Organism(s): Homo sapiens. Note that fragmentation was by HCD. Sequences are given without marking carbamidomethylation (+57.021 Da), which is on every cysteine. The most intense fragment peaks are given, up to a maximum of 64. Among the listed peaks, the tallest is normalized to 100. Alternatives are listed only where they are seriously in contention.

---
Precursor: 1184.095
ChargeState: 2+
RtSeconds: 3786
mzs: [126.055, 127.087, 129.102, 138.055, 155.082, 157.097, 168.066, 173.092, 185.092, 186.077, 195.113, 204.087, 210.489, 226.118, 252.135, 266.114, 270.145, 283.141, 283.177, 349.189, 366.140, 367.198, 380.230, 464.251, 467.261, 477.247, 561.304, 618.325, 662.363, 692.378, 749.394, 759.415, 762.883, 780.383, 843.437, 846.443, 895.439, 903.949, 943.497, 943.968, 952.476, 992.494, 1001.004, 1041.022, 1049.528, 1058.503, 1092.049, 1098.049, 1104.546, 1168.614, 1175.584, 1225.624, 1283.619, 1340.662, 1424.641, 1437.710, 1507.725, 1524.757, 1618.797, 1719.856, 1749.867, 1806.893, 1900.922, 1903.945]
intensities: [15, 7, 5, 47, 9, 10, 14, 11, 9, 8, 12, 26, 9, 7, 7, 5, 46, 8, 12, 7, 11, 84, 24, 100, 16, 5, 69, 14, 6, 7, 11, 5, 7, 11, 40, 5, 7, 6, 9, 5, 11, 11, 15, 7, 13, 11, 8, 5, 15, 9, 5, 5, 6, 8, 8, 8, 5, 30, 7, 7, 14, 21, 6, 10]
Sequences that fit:
  SPPGKPQGPPPQGGNQPQGPPPPPG (0.98)
Modified residues: none
Formula: C105H159N31O32
Intensity explained: 76%
Cleavages seen: 15 of 24
Precursor neutral mass: 2366.175 Da
Order taken from the database: S1-P2, P3-K5, P6-Q7, P11-Q12, G14-Q16, P17-Q18, P24-G25
Peak labels: [(155.082, "y2-H2O"), (157.097, "a2"), (173.092, "y2"), (185.092, "b2"), (195.113, "internal-PP"), (226.118, "internal-PQ"), (252.135, "y3-H2O"), (270.145, "y3"), (283.141, "internal-PQG"), (283.177, "internal-PGK"), (349.189, "y4-H2O"), (367.198, "y4"), (380.230, "internal-PPGK"), (464.251, "y5"), (467.261, "b5"), (477.247, "internal-PQGPP"), (561.304, "y6"), (618.325, "y7"), (692.378, "b7"), (749.394, "b8"), (762.883, "b16++"), (843.437, "y9"), (846.443, "b9"), (895.439, "b19-NH3++"), (903.949, "b19++"), (943.497, "b10"), (943.968, "b20-NH3++"), (952.476, "b20++"), (992.494, "b21-NH3++"), (1001.004, "b21++"), (1041.022, "b22-NH3++"), (1049.528, "b22++"), (1092.049, "y23++"), (1098.049, "b23++"), (1168.614, "b12"), (1175.584, "prec-NH3++"), (1225.624, "b13"), (1507.725, "b16-NH3"), (1524.757, "b16"), (1618.797, "y17"), (1749.867, "b18"), (1806.893, "b19"), (1900.922, "y20"), (1903.945, "b20")]